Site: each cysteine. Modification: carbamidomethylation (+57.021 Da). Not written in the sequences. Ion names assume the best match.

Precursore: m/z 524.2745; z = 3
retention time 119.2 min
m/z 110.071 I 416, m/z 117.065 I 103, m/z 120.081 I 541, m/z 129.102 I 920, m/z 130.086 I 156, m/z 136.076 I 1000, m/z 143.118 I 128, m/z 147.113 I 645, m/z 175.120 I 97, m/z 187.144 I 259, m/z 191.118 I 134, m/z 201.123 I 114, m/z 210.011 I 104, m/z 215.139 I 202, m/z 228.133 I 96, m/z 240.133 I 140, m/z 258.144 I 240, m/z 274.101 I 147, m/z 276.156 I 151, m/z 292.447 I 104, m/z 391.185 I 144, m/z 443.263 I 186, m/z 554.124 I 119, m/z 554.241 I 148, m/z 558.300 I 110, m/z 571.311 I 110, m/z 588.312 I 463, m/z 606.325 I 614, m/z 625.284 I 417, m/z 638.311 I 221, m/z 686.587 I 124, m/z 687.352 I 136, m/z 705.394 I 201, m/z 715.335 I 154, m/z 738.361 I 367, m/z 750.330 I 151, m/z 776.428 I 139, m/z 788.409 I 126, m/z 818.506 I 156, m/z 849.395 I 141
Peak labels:
b2-H2O 2+	120.08
y1-H2O	129.10
y1-NH3	130.09
immonium Y	136.08
y1	147.11
internal VQ	228.13
b2-NH3	240.13
y2-H2O	258.14
y2	276.16
y3	391.19
b4	443.26
y4	554.24
b5-H2O	588.31
b5	606.33
y5	625.28
b6	705.39
y6	738.36
y7-NH3	849.40
Proposed peptide: KQSVYVQLAYDEK (almost certain)
Molecular formula: C71H111N17O23 | Calculated monoisotopic mass: 1569.8039 Da | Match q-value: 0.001 | Protein match: Small ribosomal subunit protein uS8 (rpsH, P66621) | Protein positions: 56-68 | Species: Helicobacter pylori | Order not fixed by the main ion series: K1-V4

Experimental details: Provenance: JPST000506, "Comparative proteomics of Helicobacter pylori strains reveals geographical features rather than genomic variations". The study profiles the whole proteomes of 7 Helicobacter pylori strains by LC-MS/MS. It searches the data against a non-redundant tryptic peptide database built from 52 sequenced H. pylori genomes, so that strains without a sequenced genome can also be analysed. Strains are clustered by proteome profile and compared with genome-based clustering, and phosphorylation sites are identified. Sample conditions: organism: Helicobacter pylori. The digesting enzyme was trypsin.